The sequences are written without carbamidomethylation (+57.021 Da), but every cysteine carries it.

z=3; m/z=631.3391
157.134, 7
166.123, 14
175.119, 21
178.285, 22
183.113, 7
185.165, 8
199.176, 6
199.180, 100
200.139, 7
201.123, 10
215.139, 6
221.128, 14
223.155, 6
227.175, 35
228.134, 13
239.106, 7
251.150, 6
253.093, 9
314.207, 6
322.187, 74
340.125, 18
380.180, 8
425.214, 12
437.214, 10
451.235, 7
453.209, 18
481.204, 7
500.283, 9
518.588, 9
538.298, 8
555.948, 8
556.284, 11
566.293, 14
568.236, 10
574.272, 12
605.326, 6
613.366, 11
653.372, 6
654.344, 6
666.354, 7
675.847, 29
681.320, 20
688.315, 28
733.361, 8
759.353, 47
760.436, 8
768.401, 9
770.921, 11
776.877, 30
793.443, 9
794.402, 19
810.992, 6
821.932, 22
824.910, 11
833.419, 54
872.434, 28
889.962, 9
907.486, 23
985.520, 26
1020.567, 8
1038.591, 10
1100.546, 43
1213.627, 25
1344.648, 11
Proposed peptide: LIISDHLDLLANHDFR (prob. 99%)
Mods: none | Molecular formula: C85H134N24O25 | Error: +0.1 ppm | Share of listed intensity explained: 69% | Measured neutral mass: 1890.995 Da | Order not fixed by the main ion series: none
What each peak is:
175.12 y1
183.11 internal IS-H2O
199.18 a2
201.12 internal IS
223.16 internal HL-CO
227.18 b2
251.15 internal HL
253.09 internal DH
314.21 internal IIS
322.19 y2
340.13 internal SDH
380.18 y6²⁺
437.21 y3
453.21 internal ISDH
481.20 internal DHLD
555.95 y14³⁺
556.28 y14³⁺ M+1
574.27 y4
675.85 y11²⁺
688.32 y5
733.36 y12²⁺
759.35 y6
776.88 y13²⁺
824.91 y14-NH3²⁺
833.42 y14²⁺
872.43 y7
889.96 y15²⁺
907.49 b8
985.52 y8
1020.57 b9
1100.55 y9
1213.63 y10

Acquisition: The sample comes from Escherichia coli. The sample: run type: fraction series; strain: K12; material: affinity pull-down eluate from cell lysate; genotype: SPA-tagged yacL; treatment: anti-FLAG pull-down, bait YacL; extract: sulfo-SDA crosslinked tryptic peptides, peptide size exclusion fraction; fraction: SEC fraction 08. The digestion used trypsin. MS/MS acquired on Orbitrap Fusion Lumos.